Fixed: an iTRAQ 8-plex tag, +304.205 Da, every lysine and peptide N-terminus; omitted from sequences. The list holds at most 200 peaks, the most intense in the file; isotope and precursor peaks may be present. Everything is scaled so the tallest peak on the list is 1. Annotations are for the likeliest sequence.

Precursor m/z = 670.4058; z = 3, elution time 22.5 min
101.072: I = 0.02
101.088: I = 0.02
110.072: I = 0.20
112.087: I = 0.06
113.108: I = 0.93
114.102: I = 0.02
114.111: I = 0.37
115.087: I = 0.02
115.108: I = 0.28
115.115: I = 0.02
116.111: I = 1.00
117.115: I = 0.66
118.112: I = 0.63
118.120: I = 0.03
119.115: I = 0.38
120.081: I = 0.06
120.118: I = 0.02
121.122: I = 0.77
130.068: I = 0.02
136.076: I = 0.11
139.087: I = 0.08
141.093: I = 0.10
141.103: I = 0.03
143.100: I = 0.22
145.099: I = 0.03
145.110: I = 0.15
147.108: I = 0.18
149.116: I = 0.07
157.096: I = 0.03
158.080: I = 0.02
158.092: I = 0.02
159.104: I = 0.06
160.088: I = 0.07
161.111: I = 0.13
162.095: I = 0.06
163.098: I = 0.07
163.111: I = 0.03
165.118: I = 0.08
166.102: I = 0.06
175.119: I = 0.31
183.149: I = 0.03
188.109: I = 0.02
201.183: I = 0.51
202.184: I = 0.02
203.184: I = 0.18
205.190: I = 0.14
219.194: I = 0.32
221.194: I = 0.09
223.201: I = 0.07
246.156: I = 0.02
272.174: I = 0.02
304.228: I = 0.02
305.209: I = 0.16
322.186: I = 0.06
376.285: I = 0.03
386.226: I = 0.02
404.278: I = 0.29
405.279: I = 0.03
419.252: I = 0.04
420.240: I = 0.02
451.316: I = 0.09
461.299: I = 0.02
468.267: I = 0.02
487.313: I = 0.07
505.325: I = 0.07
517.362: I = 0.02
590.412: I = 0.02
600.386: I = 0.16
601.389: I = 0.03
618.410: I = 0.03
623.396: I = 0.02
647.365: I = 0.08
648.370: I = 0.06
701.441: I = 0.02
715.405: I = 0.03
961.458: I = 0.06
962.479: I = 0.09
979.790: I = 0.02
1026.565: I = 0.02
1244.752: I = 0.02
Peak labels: 175.119 -> y1, 246.156 -> y2, 600.386 -> y5, 715.405 -> y6, 1244.752 -> y8, 404.278 -> b1, 505.325 -> b2, 618.410 -> b3, 158.092 -> y1-NH3, 487.313 -> b2-H2O, 701.441 -> b4-CH4SO, 376.285 -> a1, 590.412 -> a3, 101.072 -> Imm-Q, 112.087 -> Imm-R-NH3, 305.209 -> whole tag, 113.108 -> tag reporter, 114.102 -> tag reporter, 114.111 -> tag reporter, 115.108 -> tag reporter, 115.115 -> tag reporter, 116.111 -> tag reporter, 117.115 -> tag reporter, 118.112 -> tag reporter, 118.120 -> tag reporter, 119.115 -> tag reporter, 120.118 -> tag reporter, 121.122 -> tag reporter, 405.279 -> b1 isotope, 601.389 -> y5 isotope
Matches:
1. VTIM[Oxidation]PKDIQLAR [secure]
Mods: oxidation on M4 | Formula: C75[13C]14H157N23[15N]2O24S | Intensity explained: 62% | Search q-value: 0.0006 | Measured neutral mass: 2008.196 Da

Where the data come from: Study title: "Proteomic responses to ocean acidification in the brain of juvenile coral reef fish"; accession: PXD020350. Sample origin: Acanthochromis polyacanthus. Whole brain proteins from AllPrep flow-through, acetone precipitated, urea lysis, trypsin digestion, Sep-Pak desalting, iTRAQ 8-plex labelling of pooled samples, SCX fractionation into 15 fractions, nanoLC-MS/MS on Q Exactive HF, positive mode, top-10 HCD, three technical replicates. Recorded for this sample: material: whole brain; time: juvenile, 5 weeks old; extract: protein, tryptic peptides, SCX fractionated; mixed channels: control and elevated CO2 (short-term, long-term, inter-generational) for sensitive and tolerant parental phenotypes. Digestion: trypsin. Note that the instrument was Q Exactive HF.